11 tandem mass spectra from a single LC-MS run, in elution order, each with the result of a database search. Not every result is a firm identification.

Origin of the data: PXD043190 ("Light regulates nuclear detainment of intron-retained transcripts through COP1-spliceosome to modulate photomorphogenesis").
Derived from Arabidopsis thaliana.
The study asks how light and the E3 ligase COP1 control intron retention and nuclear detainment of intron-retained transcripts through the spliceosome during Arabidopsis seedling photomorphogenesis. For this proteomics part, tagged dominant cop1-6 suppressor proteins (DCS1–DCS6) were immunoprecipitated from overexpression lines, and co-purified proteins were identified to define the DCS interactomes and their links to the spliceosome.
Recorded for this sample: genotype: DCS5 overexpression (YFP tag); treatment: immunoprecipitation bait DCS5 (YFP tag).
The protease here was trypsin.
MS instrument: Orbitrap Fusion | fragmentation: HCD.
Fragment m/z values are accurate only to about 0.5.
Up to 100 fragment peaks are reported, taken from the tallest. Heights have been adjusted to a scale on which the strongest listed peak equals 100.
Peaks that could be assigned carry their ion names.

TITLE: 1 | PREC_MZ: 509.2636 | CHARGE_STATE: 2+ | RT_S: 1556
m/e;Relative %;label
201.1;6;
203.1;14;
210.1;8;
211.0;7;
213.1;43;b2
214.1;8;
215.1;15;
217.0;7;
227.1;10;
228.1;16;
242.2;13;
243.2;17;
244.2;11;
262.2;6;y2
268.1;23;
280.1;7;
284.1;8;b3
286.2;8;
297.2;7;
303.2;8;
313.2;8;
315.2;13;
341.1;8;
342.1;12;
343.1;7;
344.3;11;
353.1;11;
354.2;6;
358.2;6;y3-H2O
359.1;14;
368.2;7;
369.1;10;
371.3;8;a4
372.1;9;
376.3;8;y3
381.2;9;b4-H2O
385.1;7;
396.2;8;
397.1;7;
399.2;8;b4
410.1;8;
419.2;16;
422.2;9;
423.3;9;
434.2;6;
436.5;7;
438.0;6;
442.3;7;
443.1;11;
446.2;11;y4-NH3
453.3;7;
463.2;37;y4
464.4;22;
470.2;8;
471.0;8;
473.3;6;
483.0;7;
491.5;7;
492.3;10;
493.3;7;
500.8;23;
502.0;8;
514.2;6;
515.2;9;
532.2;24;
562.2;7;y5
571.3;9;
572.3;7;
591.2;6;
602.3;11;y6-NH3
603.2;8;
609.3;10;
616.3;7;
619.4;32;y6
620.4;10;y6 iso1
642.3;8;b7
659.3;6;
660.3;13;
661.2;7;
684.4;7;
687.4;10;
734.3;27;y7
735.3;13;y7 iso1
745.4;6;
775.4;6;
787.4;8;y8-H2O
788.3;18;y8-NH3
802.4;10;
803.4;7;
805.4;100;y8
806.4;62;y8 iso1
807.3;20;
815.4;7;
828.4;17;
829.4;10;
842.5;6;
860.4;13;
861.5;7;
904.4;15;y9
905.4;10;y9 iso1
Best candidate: LVADGVSNDK (confidence 99%)
Modified residues: none | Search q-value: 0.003 | Termini: one end was not made by the enzyme

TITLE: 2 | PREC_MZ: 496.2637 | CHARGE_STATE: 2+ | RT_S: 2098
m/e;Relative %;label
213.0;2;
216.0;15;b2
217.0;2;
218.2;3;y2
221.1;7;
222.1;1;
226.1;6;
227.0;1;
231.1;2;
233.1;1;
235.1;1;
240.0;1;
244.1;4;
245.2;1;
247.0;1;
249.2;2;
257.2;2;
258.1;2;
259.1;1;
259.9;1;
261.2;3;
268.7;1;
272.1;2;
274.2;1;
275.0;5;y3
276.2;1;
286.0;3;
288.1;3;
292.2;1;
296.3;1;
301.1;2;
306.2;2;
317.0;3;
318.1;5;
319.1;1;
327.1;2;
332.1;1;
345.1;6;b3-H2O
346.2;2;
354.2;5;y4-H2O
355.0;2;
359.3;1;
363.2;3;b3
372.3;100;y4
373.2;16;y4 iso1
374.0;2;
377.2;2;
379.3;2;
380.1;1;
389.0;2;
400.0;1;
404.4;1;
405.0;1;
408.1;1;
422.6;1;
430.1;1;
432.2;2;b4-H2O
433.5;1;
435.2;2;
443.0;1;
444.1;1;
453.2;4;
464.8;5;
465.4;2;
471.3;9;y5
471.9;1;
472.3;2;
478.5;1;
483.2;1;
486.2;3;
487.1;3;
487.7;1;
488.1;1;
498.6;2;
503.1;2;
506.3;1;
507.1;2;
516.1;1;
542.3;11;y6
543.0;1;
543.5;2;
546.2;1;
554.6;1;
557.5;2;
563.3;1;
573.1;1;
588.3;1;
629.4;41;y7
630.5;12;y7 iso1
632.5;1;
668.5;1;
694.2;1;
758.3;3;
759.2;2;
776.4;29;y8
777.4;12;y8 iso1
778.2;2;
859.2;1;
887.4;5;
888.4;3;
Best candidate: NTFSAVPGAK (confidence 99%)
Modified residues: none | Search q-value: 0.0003 | Termini: one end was not made by the enzyme

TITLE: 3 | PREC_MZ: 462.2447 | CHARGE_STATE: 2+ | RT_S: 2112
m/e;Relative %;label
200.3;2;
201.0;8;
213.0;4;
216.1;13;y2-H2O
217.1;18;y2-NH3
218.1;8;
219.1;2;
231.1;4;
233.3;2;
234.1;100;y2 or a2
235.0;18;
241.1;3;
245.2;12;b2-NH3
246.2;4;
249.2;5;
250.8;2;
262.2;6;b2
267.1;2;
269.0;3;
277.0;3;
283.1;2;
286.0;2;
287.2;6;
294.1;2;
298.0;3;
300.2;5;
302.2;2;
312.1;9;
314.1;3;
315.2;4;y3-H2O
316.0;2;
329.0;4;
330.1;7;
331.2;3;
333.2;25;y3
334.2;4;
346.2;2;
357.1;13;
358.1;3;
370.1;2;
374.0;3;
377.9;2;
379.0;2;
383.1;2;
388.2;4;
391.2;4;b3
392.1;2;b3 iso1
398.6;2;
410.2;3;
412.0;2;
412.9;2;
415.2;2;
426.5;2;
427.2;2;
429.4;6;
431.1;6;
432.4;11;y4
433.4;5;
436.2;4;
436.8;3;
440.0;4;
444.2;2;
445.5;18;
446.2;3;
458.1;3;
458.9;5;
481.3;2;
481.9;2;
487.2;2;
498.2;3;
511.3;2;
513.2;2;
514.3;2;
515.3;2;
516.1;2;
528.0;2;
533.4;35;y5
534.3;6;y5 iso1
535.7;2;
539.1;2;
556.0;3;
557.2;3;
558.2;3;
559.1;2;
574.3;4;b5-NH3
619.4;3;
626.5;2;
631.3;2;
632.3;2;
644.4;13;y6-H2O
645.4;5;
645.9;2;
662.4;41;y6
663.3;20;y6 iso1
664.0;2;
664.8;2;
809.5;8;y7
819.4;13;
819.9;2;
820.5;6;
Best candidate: NFETVVSK (confidence 99%)
Modified residues: none | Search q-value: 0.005 | Termini: one end was not made by the enzyme

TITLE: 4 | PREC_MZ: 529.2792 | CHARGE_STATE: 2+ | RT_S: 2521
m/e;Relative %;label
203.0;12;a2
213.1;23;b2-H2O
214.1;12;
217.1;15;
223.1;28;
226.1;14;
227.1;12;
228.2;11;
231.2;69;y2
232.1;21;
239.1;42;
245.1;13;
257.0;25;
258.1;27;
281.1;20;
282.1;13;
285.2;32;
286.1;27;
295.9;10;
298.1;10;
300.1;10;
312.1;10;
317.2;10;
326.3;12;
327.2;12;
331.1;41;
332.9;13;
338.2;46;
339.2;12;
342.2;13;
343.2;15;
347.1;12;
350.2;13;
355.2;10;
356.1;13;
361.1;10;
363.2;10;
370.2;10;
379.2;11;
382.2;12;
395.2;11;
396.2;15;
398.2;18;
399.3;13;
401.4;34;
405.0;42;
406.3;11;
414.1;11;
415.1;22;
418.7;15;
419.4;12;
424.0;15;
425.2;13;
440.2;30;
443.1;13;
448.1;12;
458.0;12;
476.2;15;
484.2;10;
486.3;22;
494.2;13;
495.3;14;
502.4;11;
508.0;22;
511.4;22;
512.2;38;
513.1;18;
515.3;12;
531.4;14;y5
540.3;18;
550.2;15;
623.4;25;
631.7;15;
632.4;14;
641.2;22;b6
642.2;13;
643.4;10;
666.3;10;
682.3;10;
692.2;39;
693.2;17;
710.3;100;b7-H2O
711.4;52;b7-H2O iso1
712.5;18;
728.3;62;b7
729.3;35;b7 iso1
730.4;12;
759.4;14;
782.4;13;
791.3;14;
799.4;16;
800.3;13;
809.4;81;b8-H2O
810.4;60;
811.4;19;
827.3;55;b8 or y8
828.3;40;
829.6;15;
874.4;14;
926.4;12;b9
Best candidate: ETAPQNSVVI (confidence 98%)
Modified residues: none | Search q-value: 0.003 | Termini: one end was not made by the enzyme

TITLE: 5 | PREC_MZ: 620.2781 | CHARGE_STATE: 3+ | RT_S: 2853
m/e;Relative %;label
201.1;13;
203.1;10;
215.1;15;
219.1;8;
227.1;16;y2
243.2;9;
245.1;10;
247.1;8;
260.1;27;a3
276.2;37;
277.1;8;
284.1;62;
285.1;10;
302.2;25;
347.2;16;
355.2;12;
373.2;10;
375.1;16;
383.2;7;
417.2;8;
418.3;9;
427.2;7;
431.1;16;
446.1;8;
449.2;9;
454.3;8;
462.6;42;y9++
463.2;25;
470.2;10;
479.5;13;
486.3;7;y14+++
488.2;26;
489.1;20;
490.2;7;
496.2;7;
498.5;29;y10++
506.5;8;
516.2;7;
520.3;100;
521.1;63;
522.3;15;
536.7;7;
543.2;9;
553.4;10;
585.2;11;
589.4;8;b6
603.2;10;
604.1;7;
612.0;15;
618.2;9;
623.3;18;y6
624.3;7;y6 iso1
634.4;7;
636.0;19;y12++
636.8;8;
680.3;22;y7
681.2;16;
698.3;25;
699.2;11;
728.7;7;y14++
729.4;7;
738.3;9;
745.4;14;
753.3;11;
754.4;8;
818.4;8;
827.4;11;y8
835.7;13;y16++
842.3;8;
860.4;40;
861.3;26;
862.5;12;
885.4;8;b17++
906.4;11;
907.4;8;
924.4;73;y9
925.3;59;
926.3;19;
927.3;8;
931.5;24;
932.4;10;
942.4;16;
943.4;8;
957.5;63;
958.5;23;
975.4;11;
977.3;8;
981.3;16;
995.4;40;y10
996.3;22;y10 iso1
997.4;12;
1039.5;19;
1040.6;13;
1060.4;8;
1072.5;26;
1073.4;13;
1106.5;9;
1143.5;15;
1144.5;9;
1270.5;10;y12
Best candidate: GMVDSVFQAPM[Oxidation]GTGTHHA (confidence 99%)
Modified residues: oxidation on M11 | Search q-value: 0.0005 | Termini: one end was not made by the enzyme

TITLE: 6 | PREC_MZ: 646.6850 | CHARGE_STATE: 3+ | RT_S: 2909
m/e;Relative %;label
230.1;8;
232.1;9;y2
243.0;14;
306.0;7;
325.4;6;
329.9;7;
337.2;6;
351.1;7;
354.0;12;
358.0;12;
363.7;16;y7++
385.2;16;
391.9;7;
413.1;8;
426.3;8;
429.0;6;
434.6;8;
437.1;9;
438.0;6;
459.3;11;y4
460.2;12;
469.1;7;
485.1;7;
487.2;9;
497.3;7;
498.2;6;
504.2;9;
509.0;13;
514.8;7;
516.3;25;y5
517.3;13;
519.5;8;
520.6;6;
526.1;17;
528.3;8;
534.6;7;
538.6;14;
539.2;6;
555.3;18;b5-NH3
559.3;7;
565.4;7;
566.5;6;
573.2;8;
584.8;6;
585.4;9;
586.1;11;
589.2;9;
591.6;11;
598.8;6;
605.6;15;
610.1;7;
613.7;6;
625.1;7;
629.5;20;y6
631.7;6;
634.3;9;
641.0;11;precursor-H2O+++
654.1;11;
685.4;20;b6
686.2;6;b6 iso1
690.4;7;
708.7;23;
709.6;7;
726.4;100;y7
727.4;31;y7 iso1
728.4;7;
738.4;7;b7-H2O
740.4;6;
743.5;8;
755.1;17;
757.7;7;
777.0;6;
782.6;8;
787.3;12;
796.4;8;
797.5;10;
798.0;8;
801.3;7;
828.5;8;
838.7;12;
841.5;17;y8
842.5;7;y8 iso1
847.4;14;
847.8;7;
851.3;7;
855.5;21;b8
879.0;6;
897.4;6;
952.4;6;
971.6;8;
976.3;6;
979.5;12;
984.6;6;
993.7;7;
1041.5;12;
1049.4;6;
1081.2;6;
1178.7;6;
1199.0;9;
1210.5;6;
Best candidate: SNKEIIAVNQDPLGVQGR (confidence 99%)
Modified residues: none | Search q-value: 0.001 | Termini: one end was not made by the enzyme

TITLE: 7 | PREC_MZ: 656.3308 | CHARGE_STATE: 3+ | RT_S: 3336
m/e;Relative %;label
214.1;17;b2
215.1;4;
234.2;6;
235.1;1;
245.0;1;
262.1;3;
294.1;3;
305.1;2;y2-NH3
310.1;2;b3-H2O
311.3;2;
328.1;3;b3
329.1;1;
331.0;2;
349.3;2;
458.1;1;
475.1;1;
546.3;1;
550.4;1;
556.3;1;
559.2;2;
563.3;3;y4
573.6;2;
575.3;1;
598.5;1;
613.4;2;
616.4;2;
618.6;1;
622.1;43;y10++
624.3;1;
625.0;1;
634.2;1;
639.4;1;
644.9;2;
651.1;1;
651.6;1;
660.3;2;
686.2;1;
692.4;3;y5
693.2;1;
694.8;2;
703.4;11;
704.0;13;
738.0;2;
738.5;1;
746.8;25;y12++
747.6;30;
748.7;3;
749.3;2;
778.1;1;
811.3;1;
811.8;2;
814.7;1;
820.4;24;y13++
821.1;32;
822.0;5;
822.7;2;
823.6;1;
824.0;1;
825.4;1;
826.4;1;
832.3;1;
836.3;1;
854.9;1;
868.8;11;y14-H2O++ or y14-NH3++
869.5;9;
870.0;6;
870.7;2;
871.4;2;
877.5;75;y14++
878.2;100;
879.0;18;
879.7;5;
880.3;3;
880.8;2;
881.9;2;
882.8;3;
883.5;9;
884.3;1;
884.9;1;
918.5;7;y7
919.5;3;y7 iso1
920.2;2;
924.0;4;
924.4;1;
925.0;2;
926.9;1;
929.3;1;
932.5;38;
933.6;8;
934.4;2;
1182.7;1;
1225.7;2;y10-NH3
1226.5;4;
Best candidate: NVNFSYPARPEEQIFR (confidence 99%)
Modified residues: none | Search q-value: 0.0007 | Termini: one end was not made by the enzyme

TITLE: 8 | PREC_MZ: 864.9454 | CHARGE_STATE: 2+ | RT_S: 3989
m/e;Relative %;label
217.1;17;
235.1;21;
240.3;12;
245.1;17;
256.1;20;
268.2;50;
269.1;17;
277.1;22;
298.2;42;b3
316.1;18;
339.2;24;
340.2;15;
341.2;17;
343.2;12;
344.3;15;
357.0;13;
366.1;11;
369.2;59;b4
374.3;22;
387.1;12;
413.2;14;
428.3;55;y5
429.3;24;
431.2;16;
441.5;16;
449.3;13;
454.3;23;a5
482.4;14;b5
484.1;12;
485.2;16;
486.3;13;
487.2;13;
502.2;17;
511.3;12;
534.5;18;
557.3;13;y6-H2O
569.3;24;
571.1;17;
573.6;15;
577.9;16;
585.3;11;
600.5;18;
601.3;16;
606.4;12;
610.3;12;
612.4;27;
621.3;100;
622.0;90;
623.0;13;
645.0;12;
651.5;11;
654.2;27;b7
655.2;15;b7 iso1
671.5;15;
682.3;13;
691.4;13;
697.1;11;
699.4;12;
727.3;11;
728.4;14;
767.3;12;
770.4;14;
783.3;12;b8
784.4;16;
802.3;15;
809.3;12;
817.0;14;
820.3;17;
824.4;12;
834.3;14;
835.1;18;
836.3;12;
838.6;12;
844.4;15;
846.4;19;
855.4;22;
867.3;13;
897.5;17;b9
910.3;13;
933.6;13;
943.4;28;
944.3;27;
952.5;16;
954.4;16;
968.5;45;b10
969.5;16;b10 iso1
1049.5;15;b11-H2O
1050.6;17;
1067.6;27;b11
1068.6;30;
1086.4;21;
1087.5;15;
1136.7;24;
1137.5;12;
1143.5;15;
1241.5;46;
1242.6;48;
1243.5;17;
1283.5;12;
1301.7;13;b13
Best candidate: LALALGDENAVSM[Oxidation]PVAAA (confidence 90%)
Modified residues: oxidation on M13 | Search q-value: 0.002 | Termini: one end was not made by the enzyme

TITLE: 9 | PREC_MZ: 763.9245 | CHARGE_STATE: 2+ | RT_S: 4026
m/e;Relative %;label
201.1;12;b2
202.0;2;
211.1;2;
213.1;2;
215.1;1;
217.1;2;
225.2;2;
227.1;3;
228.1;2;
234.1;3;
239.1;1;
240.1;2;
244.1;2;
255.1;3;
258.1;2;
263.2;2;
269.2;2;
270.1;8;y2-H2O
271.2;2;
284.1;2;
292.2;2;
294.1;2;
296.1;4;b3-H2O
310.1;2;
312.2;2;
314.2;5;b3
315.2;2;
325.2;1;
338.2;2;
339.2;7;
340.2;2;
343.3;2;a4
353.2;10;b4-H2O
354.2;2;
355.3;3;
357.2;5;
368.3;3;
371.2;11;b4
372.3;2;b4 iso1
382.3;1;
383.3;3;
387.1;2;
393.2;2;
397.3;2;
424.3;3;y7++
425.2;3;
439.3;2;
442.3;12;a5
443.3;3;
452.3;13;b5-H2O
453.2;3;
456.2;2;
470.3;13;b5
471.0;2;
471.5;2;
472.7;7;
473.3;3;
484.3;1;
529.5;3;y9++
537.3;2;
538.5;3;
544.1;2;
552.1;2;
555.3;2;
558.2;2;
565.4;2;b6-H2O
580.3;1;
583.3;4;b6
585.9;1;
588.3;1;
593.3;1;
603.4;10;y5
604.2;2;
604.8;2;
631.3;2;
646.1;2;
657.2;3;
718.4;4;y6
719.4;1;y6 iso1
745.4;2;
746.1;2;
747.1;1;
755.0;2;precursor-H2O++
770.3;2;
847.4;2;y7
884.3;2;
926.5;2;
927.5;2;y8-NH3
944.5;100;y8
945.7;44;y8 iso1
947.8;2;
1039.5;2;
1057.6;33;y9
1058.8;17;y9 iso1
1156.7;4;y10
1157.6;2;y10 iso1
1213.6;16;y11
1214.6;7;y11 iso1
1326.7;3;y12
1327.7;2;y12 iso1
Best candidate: SLLGVIPEDSEVIR (confidence 99%)
Modified residues: none | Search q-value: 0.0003 | Termini: one end was not made by the enzyme

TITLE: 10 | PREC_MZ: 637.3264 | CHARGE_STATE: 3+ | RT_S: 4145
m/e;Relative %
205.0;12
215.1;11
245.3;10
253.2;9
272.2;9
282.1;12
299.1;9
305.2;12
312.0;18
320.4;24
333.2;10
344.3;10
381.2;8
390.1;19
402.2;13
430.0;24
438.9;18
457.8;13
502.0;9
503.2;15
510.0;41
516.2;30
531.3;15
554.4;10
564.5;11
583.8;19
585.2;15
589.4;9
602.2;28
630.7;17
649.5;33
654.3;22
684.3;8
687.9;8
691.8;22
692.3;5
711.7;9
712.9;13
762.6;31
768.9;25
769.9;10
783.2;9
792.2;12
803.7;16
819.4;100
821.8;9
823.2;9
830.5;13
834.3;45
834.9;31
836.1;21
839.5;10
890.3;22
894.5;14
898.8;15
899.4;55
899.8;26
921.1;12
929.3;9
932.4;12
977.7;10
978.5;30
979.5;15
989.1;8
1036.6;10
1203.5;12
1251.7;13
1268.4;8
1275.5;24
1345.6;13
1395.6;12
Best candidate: unidentified

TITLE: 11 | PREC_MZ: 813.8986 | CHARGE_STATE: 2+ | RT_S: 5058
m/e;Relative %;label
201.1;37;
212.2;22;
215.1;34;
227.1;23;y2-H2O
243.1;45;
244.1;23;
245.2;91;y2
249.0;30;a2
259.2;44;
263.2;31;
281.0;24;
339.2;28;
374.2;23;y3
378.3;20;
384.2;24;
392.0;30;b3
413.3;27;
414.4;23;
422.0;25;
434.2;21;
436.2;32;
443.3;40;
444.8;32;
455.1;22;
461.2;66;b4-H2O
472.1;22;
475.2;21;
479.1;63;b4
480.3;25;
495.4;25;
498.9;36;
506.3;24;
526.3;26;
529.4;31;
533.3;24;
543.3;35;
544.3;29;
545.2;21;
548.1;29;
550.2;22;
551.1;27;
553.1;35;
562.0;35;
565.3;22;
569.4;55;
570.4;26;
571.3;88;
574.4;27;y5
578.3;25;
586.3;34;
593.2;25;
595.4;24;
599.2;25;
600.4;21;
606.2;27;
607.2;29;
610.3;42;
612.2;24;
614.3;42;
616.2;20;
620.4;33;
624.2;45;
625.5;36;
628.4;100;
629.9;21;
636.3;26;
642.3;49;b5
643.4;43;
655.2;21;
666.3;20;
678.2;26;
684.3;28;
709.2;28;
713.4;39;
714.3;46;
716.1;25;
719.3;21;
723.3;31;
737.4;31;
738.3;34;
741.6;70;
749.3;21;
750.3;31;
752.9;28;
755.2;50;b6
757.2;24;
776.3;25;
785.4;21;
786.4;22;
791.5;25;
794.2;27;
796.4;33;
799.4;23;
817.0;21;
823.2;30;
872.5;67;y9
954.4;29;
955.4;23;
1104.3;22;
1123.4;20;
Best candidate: EFDSYLGPGSSLEIL (confidence 99%)
Modified residues: none | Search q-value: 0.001 | Termini: one end was not made by the enzyme